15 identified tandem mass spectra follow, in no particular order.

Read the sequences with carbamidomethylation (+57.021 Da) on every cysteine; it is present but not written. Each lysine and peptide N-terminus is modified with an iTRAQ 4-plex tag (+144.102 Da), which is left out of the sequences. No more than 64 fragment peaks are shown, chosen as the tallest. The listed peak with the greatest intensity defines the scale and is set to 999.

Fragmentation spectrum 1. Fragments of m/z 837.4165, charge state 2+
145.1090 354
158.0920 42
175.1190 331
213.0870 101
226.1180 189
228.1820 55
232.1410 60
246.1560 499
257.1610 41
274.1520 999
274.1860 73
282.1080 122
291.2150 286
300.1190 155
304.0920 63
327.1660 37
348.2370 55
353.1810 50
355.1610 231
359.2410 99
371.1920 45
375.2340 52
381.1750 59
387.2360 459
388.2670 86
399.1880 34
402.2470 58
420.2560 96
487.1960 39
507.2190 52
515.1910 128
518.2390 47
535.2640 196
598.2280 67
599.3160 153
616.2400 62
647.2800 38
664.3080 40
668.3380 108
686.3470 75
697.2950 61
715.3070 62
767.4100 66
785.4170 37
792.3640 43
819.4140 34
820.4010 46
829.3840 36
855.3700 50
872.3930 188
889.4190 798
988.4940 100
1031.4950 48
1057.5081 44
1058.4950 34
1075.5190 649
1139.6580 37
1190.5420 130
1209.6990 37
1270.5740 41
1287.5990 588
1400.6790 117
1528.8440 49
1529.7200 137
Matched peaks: y1 (175.1190); y2 (274.1860); y3 (375.2340); y4 (535.2640); y5 (664.3080); y6 (792.3640); y7 (889.4190); y8 (988.4940); y9 (1075.5190); y10 (1190.5420); y11 (1287.5990); y12 (1400.6790); b1 (274.1520); b2 (387.2360); b4 (599.3160); b5 (686.3470); b6 (785.4170); y1-NH3 (158.0920); y2-NH3 (257.1610); y4-NH3 (518.2390); y5-NH3 (647.2800); y7-NH3 (872.3930); y9-H2O (1057.5081); y9-NH3 (1058.4950); y11-NH3 (1270.5740); b5-H2O (668.3380); b6-H2O (767.4100); a1 (246.1560); a2 (359.2410); internal PD (213.0870); internal PQ (226.1180); internal PDS-H2O (282.1080); internal PDS (300.1190); internal PQE (355.1610); internal PDSV (399.1880); internal PQEC (515.1910); internal PQECT (616.2400); internal PQECTV (715.3070); whole tag (145.1090)
Best match: ELPDSVPQECTVR
P(correct): 99%
Also possible: none
Protein: Myoferlin (Myof, Q69ZN7)

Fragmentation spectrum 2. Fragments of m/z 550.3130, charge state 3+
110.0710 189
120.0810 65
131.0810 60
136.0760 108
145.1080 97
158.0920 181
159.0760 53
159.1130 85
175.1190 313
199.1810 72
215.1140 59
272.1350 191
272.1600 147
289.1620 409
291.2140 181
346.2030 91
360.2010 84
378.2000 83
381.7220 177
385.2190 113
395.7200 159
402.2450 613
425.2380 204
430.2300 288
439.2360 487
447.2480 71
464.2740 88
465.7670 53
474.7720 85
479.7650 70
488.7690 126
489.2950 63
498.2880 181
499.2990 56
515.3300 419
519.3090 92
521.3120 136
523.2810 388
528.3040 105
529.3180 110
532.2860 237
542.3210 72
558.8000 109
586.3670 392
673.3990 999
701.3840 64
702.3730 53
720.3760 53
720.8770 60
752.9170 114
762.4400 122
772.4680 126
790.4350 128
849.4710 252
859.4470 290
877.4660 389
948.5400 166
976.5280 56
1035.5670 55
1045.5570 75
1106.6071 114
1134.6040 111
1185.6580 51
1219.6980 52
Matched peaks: y1 (175.1190); y3 (289.1620); y4 (402.2450); y5 (515.3300); y6 (586.3670); y7 (673.3990); y8 (772.4680); y10++ (465.7670); y13 (1185.6580); b2 (464.2740); b5++ (360.2010); b6 (790.4350); b6++ (395.7200); b7 (877.4660); b7++ (439.2360); b8 (976.5280); b8++ (488.7690); b9++ (532.2860); b10 (1134.6040); y1-NH3 (158.0920); y2-NH3 (215.1140); y3-NH3 (272.1350); y4-NH3 (385.2190); b2-NH3 (447.2480); b3-H2O++ (272.1600); b5-H2O (701.3840); b5-NH3 (702.3730); b7-H2O (859.4470); b7-H2O++ (430.2300); b8-H2O++ (479.7650); b9-H2O (1045.5570); b9-H2O++ (523.2810); b10-H2O++ (558.8000); a6 (762.4400); a7 (849.4710); a8 (948.5400); a10 (1106.6071); internal AS-CO (131.0810); internal AS (159.0760); immonium Y (136.0760); whole tag (145.1080)
Best match: YRPASASVSALIGGR
P(correct): 99%
Also possible: none
Protein: Crk protein (Crk, Q8JZR2)

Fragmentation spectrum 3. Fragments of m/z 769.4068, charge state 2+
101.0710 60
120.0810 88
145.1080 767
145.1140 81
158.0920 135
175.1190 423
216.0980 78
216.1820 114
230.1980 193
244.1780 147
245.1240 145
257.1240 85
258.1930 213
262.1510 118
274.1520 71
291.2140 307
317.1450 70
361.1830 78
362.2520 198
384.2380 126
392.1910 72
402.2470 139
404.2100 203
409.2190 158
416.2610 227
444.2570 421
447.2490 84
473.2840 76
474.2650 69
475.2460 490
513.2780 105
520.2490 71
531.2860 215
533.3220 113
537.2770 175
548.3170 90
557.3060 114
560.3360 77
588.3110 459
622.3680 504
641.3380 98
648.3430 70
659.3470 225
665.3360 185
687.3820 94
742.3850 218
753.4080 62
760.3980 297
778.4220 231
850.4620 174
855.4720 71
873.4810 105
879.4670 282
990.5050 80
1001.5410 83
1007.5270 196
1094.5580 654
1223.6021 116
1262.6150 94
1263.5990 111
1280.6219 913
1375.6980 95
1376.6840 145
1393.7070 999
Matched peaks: y1 (175.1190); y2 (262.1510); y3 (409.2190); y4 (537.2770); y5 (665.3360); y6 (778.4220); y7 (879.4670); y8 (1007.5270); y9 (1094.5580); y10 (1223.6021); y11 (1280.6219); b1 (258.1930); b3 (444.2570); b4 (531.2860); b5 (659.3470); b6 (760.3980); b7 (873.4810); b8 (1001.5410); y1-NH3 (158.0920); y2-NH3 (245.1240); y3-NH3 (392.1910); y4-NH3 (520.2490); y8-NH3 (990.5050); y11-H2O (1262.6150); y11-NH3 (1263.5990); b4-H2O (513.2780); b5-H2O (641.3380); b6-H2O (742.3850); b7-H2O (855.4720); a1 (230.1980); a3 (416.2610); internal SQ (216.0980); internal QQ (257.1240); internal SQT (317.1450); immonium Q (101.0710); immonium F (120.0810); whole tag (145.1080)
Best match: LGESQTLQQFSR
P(correct): 99%
Also possible: none
Protein: Spectrin alpha chain, non-erythrocytic 1 (Sptan1, P16546)

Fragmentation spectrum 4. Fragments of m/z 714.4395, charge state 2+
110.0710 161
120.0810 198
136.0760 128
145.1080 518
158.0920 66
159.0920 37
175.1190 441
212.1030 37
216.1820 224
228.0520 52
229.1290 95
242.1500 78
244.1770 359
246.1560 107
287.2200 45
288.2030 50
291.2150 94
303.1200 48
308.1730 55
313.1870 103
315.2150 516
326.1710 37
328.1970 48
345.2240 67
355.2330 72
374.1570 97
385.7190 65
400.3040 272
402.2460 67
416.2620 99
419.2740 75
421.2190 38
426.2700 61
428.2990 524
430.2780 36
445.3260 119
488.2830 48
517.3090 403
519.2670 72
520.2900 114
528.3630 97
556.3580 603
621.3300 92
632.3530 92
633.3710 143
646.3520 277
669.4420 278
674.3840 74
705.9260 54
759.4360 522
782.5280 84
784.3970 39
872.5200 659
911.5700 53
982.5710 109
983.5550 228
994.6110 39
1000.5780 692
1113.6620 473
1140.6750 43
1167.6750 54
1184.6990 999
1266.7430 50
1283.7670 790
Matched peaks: y1 (175.1190); y2 (246.1560); y3 (345.2240); y4 (416.2620); y5 (517.3090); y6 (646.3520); y7 (759.4360); y8 (872.5200); y9 (1000.5780); y10 (1113.6620); y11 (1184.6990); b1 (244.1770); b2 (315.2150); b3 (428.2990); b4 (556.3580); b5 (669.4420); b6 (782.5280); b7 (911.5700); y1-NH3 (158.0920); y2-NH3 (229.1290); y3-NH3 (328.1970); y9-H2O (982.5710); y9-NH3 (983.5550); y11-NH3 (1167.6750); b8-H2O (994.6110); a1 (216.1820); a2 (287.2200); a3 (400.3040); a4 (528.3630); precursor-NH3++ (705.9260); internal LQ (242.1500); internal ALQ (313.1870); internal LQL (355.2330); internal ALQL (426.2700); whole tag (145.1080)
Best match: VALQLLETAVAR
P(correct): 99%
Also possible: none
Protein: Dynein, axonemal, heavy chain 10 (Dnah10, D3YYQ8)

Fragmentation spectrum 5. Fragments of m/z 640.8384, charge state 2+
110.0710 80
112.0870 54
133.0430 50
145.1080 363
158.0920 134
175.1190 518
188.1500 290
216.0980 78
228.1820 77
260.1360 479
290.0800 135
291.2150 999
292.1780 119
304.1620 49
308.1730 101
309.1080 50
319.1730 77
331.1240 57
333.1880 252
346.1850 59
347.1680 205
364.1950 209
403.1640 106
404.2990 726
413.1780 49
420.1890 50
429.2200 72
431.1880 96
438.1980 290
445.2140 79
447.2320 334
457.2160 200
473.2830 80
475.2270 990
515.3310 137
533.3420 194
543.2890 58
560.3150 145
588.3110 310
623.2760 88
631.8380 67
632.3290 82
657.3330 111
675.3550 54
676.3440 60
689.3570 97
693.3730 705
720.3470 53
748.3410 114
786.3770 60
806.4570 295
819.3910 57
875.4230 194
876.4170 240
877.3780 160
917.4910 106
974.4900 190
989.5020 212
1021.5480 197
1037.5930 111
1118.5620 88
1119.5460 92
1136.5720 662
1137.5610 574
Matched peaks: y1 (291.2150); y2 (404.2990); y3 (533.3420); y4 (693.3730); y5 (806.4570); y7 (1021.5480); b1 (260.1360); b2 (347.1680); b3 (475.2270); b4 (588.3110); b5 (748.3410); b6 (877.3780); y3-H2O (515.3310); y4-H2O (675.3550); y4-NH3 (676.3440); y6-NH3 (917.4910); b3-H2O (457.2160); a2 (319.1730); a3 (447.2320); a4 (560.3150); a5 (720.3470); precursor-H2O++ (631.8380); precursor-NH3++ (632.3290); internal SQ (216.0980); internal CE (290.0800); internal ICE (403.1640); immonium C(cam) (133.0430); whole tag (145.1080)
Best match: DSQICELK
P(correct): 99%
Also possible: none

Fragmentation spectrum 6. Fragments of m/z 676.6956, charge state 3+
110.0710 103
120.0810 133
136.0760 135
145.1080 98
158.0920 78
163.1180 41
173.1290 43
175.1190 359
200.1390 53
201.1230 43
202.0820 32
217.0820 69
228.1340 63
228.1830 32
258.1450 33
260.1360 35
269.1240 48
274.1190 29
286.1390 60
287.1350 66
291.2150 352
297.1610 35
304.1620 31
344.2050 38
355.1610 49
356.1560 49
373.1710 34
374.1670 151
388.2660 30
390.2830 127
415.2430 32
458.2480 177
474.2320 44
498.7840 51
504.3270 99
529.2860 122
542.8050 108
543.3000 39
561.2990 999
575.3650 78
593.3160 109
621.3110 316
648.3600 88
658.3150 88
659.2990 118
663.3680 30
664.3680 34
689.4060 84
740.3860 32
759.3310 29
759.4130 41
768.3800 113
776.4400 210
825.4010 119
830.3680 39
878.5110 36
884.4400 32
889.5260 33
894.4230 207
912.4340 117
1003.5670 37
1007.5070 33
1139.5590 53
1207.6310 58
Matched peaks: y1 (291.2150); y2 (390.2830); y3 (504.3270); y4 (575.3650); y5 (689.4060); y6 (776.4400); y7 (889.5260); y8 (1003.5670); b2 (344.2050); b3 (458.2480); b4 (621.3110); b5 (768.3800); b6 (825.4010); b7 (912.4340); b9 (1139.5590); y6-NH3 (759.4130); b7-H2O (894.4230); b8-H2O (1007.5070); a4 (593.3160); a5 (740.3860); a7 (884.4400); internal SI-CO (173.1290); internal IN-CO (200.1390); internal SI (201.1230); internal SN (202.0820); internal IN (228.1340); internal GSI (258.1450); immonium F (120.0810); immonium Y (136.0760); whole tag (145.1080)
Best match: AQNYFGSINISNANVK
P(correct): 99%
Also possible: none
Protein: Cystatin-8 (Cst8, P32766)

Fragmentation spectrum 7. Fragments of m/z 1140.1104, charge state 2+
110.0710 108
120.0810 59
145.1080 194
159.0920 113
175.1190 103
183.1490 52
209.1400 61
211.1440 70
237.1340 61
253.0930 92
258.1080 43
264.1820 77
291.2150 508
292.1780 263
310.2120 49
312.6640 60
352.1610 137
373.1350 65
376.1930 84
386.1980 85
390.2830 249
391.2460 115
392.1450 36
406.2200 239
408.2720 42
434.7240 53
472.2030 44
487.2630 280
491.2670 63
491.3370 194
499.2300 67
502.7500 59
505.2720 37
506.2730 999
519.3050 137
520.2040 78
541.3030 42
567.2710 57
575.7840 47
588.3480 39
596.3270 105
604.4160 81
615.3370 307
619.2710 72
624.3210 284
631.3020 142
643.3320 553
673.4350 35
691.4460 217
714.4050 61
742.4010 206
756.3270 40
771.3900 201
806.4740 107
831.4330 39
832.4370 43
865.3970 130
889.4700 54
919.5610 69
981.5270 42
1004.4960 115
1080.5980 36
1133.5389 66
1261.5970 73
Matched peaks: y1 (291.2150); y2 (390.2830); y4 (604.4160); y5 (691.4460); y6 (806.4740); y7 (919.5610); b1 (292.1780); b2 (391.2460); b3 (506.2730); b4 (643.3320); b5 (742.4010); b6 (889.4700); b7 (1004.4960); b8 (1133.5389); b8++ (567.2710); b9 (1261.5970); b9++ (631.3020); y5-H2O (673.4350); a1 (264.1820); a4 (615.3370); a5 (714.4050); internal HV-CO (209.1400); internal HV (237.1340); internal DH (253.0930); internal EQ (258.1080); internal VDH (352.1610); internal DEQ (373.1350); internal FDE (392.1450); internal DEQV (472.2030); internal DHVF (499.2300); internal FDEQ (520.2040); immonium H (110.0710); immonium F (120.0810); whole tag (145.1080)
Best match: FVDHVFDEQVIDSLTVK
P(correct): 99%
Also possible: none
Protein: Dolichyl-diphosphooligosaccharide--protein glycosyltransferase subunit 1 (Rpn1, Q91YQ5)

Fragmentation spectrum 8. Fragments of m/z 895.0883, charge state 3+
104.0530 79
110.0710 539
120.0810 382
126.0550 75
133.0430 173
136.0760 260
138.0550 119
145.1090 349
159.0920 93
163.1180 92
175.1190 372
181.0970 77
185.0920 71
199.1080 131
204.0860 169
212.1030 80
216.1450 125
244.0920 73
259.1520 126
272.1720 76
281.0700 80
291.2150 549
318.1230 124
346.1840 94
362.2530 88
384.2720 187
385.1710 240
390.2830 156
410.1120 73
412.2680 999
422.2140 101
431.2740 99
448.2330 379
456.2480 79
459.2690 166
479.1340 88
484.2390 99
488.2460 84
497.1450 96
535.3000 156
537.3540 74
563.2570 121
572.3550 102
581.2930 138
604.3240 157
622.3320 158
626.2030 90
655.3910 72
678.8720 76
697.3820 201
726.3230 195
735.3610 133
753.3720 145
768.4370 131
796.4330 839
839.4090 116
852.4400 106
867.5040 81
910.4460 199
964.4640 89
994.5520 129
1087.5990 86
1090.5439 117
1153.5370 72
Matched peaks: y1 (291.2150); y2 (390.2830); y3 (537.3540); y4 (697.3820); y7 (994.5520); b1 (259.1520); b2 (422.2140); b3 (535.3000); b4 (622.3320); b5 (753.3720); b6 (852.4400); b4-H2O (604.3240); b5-H2O (735.3610); immonium M (104.0530); immonium F (120.0810); immonium C(cam) (133.0430); immonium Y (136.0760); whole tag (145.1090)
Best match: NYLSMVGSCCTSANPTVCFVK
P(correct): 99%
Also possible: none
Protein: Vitamin D-binding protein (Gc, P21614)

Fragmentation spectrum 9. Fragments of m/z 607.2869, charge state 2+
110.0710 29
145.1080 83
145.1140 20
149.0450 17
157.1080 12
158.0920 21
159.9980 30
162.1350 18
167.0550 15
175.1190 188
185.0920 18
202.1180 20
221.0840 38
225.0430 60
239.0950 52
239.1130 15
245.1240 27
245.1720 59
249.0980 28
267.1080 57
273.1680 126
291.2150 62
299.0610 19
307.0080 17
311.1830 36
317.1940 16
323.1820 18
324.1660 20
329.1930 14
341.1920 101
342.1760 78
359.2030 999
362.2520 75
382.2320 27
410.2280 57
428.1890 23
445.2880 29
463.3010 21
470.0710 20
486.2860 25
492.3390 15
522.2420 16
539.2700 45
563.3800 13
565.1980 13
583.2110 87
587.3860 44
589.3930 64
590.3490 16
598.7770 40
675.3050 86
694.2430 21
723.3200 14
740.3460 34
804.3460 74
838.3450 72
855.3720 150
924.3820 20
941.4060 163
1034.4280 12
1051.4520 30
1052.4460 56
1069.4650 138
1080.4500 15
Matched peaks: y1 (175.1190); y3 (359.2030); y6 (675.3050); y7 (804.3460); y8 (941.4060); b1 (273.1680); b2 (410.2280); b3 (539.2700); b5 (740.3460); b6 (855.3720); b6++ (428.1890); y1-H2O (157.1080); y1-NH3 (158.0920); y2-NH3 (245.1240); y3-H2O (341.1920); y3-NH3 (342.1760); y8-NH3 (924.3820); b3-NH3 (522.2420); b5-NH3 (723.3200); b6-NH3 (838.3450); a1 (245.1720); a2 (382.2320); precursor-NH3++ (598.7770); internal PS (185.0920); internal HE-CO (239.1130); internal HE-H2O (249.0980); internal HE (267.1080); immonium H (110.0710); whole tag (145.1080)
Best match: QHESNDPSR
P(correct): 99%
Also possible: none
Protein: Heat shock protein beta-9 (Hspb9, Q9DAM3)

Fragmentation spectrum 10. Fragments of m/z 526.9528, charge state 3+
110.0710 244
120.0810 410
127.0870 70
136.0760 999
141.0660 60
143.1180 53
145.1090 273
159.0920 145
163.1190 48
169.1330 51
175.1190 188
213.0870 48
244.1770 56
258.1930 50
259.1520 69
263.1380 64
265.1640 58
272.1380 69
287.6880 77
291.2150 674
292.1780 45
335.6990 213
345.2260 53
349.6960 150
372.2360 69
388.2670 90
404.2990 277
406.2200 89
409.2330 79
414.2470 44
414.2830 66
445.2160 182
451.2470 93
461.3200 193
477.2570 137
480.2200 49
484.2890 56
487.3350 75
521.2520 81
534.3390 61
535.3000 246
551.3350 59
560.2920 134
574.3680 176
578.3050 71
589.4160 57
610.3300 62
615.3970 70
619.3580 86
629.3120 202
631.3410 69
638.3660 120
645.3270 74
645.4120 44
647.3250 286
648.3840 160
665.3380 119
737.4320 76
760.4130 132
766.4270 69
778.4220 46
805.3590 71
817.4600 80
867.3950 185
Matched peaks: y1 (291.2150); y2 (404.2990); y3 (551.3350); y4 (638.3660); b1 (259.1520); b2 (406.2200); b3 (477.2570); b4 (578.3050); b5 (665.3380); b6 (778.4220); y3-CH4SO (487.3350); y4-CH4SO (574.3680); y5-CH4SO (737.4320); b4-H2O (560.2920); b5-H2O (647.3250); b6-H2O (760.4130); immonium F (120.0810); immonium Y (136.0760); whole tag (145.1090)
Best match: NFATSLYSM[Oxidation]IK
P(correct): 99%
Also possible: none
Protein: Annexin A5 (Anxa5, P48036)

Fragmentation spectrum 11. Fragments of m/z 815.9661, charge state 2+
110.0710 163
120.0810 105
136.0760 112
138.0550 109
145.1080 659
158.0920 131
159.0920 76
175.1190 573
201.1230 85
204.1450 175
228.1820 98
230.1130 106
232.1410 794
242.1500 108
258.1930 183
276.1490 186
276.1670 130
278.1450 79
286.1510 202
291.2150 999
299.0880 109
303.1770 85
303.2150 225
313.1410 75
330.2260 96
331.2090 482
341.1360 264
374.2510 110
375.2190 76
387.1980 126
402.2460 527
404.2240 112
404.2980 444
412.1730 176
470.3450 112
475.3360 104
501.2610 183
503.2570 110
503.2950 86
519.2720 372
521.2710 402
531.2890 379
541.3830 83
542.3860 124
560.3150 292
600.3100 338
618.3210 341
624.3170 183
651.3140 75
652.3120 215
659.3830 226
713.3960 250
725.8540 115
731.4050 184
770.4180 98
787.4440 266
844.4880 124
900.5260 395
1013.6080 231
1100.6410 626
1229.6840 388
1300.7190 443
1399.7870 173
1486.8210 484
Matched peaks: y1 (175.1190); y2 (303.1770); y3 (404.2240); y4 (503.2950); y5 (560.3150); y6 (659.3830); y7 (787.4440); y8 (900.5260); y9 (1013.6080); y10 (1100.6410); y11 (1229.6840); y12 (1300.7190); y13 (1399.7870); b1 (232.1410); b2 (331.2090); b3 (402.2460); b4 (531.2890); b5 (618.3210); b6 (731.4050); b7 (844.4880); y1-NH3 (158.0920); y2-NH3 (286.1510); y3-NH3 (387.1980); y7-NH3 (770.4180); b5-H2O (600.3100); b6-H2O (713.3960); a1 (204.1450); a2 (303.2150); a3 (374.2510); internal SL (201.1230); internal TQ (230.1130); internal LQ (242.1500); whole tag (145.1080)
Best match: SVAESLLQVGVTQR
P(correct): 99%
Also possible: none
Protein: Prenylcysteine oxidase 1-like (Pcyox1l, Q8C7K6)

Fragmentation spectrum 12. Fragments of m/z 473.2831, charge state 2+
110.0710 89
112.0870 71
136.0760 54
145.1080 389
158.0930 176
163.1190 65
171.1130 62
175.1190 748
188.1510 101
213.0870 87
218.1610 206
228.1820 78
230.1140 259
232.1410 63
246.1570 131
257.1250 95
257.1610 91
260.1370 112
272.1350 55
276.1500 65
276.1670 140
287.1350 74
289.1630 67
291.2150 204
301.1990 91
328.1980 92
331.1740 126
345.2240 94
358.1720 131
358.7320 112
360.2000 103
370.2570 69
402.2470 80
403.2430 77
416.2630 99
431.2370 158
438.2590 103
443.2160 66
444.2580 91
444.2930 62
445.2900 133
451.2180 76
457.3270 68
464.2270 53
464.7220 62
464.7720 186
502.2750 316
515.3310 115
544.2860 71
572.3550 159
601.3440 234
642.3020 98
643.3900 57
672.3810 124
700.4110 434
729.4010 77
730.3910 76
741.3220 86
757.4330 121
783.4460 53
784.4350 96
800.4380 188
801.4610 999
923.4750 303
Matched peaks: y1 (175.1190); y3 (345.2240); y4 (444.2930); y5 (515.3310); y6 (643.3900); y7 (700.4110); b1 (246.1570); b3 (431.2370); b4 (502.2750); b5 (601.3440); b6 (672.3810); y1-NH3 (158.0930); y2-NH3 (257.1610); y3-NH3 (328.1980); a1 (218.1610); a3 (403.2430); precursor-NH3++ (464.7720); internal GQA (257.1250); immonium R-NH3 (112.0870); whole tag (145.1080)
Best match: TGQAVAVR
P(correct): 99%
Also possible: none
Protein: C-terminal-binding protein 2 (Ctbp2, P56546)

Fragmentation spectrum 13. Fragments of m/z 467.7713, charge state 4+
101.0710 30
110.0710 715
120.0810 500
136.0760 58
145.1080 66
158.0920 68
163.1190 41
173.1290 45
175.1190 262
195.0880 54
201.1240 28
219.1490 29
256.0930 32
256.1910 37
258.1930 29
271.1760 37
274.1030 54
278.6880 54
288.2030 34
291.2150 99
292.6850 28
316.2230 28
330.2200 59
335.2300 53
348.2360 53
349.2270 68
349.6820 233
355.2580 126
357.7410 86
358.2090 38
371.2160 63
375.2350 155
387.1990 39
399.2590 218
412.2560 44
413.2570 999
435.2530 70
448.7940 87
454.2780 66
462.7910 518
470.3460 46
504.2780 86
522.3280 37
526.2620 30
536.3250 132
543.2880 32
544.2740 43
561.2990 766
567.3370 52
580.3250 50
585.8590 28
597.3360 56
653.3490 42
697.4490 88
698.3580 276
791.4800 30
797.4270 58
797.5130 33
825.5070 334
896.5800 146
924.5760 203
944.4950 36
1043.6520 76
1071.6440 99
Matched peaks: y1 (175.1190); y2 (288.2030); y3 (375.2350); y4 (504.2780); y5 (561.2990); y6 (698.3580); y6++ (349.6820); y7 (797.4270); y8 (944.4950); b4++ (292.6850); b5 (697.4490); b5++ (349.2270); b6 (825.5070); b6++ (413.2570); b7 (924.5760); b7++ (462.7910); b8 (1071.6440); b8++ (536.3250); b9++ (585.8590); y1-NH3 (158.0920); y2-NH3 (271.1760); y3-NH3 (358.2090); y5-H2O (543.2880); y5-NH3 (544.2740); b2-NH3 (371.2160); b4-NH3 (567.3370); b7-NH3++ (454.2780); a6 (797.5130); a7 (896.5800); a8 (1043.6520); internal SL-CO (173.1290); internal HG (195.0880); internal SL (201.1240); internal GES-H2O (256.0930); internal GES (274.1030); immonium Q (101.0710); immonium H (110.0710); immonium F (120.0810); whole tag (145.1080)
Best match: SRPVLQVFVHGESLR
P(correct): 99%
Also possible: none
Protein: Long-chain-fatty-acid--CoA ligase 5 (Acsl5, Q8JZR0)

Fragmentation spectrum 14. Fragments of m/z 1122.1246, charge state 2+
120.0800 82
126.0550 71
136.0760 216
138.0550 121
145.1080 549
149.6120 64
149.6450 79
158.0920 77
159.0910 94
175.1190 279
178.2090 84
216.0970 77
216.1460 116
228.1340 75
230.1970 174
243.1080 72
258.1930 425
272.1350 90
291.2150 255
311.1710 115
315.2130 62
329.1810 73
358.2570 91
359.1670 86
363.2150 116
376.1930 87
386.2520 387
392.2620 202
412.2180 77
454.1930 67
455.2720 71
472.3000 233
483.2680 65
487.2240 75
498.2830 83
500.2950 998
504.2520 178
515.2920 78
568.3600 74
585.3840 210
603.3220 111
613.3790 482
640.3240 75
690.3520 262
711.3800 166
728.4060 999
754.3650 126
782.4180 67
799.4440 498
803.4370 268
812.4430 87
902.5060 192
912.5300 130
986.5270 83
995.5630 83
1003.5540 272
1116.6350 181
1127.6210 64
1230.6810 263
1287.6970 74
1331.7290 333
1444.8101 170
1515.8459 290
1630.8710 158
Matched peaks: y1 (175.1190); y3 (376.1930); y4 (504.2520); y5 (603.3220); y6 (690.3520); y7 (803.4370); y8 (902.5060); y9 (1003.5540); y10 (1116.6350); y11 (1230.6810); y12 (1331.7290); y13 (1444.8101); y14 (1515.8459); y15 (1630.8710); b1 (258.1930); b2 (386.2520); b3 (500.2950); b4 (613.3790); b5 (728.4060); b6 (799.4440); b7 (912.5300); b9 (1127.6210); y1-NH3 (158.0920); y2-NH3 (272.1350); y3-NH3 (359.1670); y4-NH3 (487.2240); y9-NH3 (986.5270); b3-NH3 (483.2680); b5-NH3 (711.3800); b6-NH3 (782.4180); b8-H2O (995.5630); a1 (230.1970); a2 (358.2570); a3 (472.3000); a4 (585.3840); internal TN (216.0970); internal NL (228.1340); internal QN (243.1080); internal LTN-H2O (311.1710); internal LTN (329.1810); whole tag (145.1080)
Best match: LQNLDALTNLTVLSVQSNR
P(correct): 99%
Also possible: none
Protein: Protein phosphatase 1 regulatory subunit 7 (Ppp1r7, Q3UM45)

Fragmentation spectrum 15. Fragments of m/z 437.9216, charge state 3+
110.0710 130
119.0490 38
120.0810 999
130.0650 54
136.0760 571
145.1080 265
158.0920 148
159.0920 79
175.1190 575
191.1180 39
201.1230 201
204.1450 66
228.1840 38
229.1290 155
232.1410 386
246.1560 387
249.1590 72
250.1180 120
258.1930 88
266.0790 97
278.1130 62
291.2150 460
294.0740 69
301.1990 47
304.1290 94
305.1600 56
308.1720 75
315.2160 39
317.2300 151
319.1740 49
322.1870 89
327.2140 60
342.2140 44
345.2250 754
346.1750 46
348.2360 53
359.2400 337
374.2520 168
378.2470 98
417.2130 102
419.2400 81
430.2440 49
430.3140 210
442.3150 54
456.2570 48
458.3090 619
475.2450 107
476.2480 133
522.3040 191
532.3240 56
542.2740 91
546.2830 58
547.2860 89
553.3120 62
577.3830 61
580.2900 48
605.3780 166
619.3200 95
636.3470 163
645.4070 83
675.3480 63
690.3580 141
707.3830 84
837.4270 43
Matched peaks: y1 (175.1190); y2 (246.1560); y3 (359.2400); y4 (522.3040); y5 (636.3470); y6 (707.3830); b1 (232.1410); b2 (345.2250); b3 (458.3090); b4 (605.3780); y1-NH3 (158.0920); y2-NH3 (229.1290); y3-NH3 (342.2140); y5-NH3 (619.3200); y6-NH3 (690.3580); y7-NH3 (837.4270); b2-H2O (327.2140); a1 (204.1450); a2 (317.2300); a3 (430.3140); a4 (577.3830); internal NY-CO (250.1180); internal NY (278.1130); immonium F (120.0810); immonium Y (136.0760); whole tag (145.1080)
Best match: SIIFANYIAR
P(correct): 99%
Also possible: none

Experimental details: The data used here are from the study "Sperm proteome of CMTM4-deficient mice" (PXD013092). Derived from Mus musculus. Enzymatic digestion was performed using trypsin. The spectra were recorded on Q Exactive.